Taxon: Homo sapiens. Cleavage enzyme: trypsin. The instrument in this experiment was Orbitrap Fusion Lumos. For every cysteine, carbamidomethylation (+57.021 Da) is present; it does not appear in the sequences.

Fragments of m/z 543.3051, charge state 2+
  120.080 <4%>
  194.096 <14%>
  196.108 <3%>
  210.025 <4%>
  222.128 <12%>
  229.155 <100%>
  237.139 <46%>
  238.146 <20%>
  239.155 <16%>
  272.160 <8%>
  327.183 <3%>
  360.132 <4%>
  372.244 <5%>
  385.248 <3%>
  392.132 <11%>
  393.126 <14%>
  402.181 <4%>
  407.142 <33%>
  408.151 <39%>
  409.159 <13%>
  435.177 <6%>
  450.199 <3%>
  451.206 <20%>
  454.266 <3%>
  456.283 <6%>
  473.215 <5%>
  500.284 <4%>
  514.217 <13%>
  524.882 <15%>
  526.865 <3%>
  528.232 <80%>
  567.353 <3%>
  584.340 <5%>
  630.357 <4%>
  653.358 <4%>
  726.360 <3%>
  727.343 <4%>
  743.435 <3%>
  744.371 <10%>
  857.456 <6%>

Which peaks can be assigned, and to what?
y2 +PL 229.16, b3 +TGI 272.16, b4 +L 385.25, b5 +A 456.28, b6 +Q 584.34, b7 +C 744.37, b8 +L 857.46, b7-H2O 726.36, b7-NH3 727.34, internal-AQC 360.13, internal-QCL 402.18, internal-LAQC 473.22

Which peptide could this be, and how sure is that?
TGILAQCLPL
Probability: 0.99
Next best: none found

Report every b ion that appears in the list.
b3, b4, b5, b6, b7 and b8.